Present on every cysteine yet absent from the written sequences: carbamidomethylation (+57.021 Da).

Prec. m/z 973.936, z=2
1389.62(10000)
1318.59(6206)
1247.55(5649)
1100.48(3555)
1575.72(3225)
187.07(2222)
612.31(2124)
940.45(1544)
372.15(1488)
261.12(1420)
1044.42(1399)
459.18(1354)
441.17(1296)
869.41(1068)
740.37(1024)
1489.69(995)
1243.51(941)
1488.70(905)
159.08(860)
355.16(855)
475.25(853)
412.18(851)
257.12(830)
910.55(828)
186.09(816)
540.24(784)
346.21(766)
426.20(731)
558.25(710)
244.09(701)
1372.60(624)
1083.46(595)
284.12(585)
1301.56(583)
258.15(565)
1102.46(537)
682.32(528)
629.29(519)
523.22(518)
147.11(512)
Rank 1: DAGQSVAAFCAEQHEAQK
ID confidence: confident, 99%
Not ruled out: none
Modified residues: only the fixed ones; Chemical formula: C80H123N25O30S; Share of listed intensity explained: 84%; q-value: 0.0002; Protein: Methionine--tRNA ligase (metG, A0ABY3Z3T8); Location: 62-79; Taxon: Streptomyces rimosus; Neutral mass: 1945.857 Da
Matched peaks:
147.11  y1
346.21  y3
475.25  y4
612.31  y5
740.37  y6
869.41  y7
940.45  y8
1100.48  y9
1247.55  y10
1318.59  y11
1389.62  y12
1488.70  y13
1575.72  y14
187.07  b2
244.09  b3
372.15  b4
459.18  b5
558.25  b6
629.29  b7
258.15  y2-NH3
1083.46  y9-NH3
1301.56  y11-NH3
1372.60  y12-NH3
441.17  b5-H2O
540.24  b6-H2O
682.32  b8-H2O
159.08  a2
186.09  GQ internal
257.12  AGQ internal

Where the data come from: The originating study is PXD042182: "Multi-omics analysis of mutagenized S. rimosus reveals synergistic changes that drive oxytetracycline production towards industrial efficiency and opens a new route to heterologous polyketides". The sample analysed here came from Streptomyces rimosus subsp. rimosus. The sample: material: cells. The protein sample was treated with trypsin for digestion. Note that the instrument was Q Exactive HF. Fragments with a clear isotope pattern were recalculated as singly charged ions.